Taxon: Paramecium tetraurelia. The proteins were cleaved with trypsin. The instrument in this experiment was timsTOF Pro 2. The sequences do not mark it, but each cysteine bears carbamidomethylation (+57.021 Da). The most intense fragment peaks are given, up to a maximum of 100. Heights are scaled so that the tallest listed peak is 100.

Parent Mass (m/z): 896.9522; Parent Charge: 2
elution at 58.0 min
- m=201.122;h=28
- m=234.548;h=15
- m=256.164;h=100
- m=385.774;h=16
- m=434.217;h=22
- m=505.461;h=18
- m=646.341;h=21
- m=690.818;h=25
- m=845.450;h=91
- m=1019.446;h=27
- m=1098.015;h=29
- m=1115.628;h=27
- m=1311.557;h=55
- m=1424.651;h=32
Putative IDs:
  AALILYEDNQDIDATK, high, 90%
Mods: none
Calculated monoisotopic mass: 1791.8891 Da
Share of listed intensity explained: 47%
Backbone bonds with an ion: 5 of 15
Specificity: one end was not made by the enzyme
Order not fixed by the main ion series: A1-L3, Y6-E7, D8-I12, D13-K16
Identified fragments:
* 256.164 = b_3
* 1311.557 = y_11
* 1424.651 = y_12
* 1019.446 = y_9
* 434.217 = y_4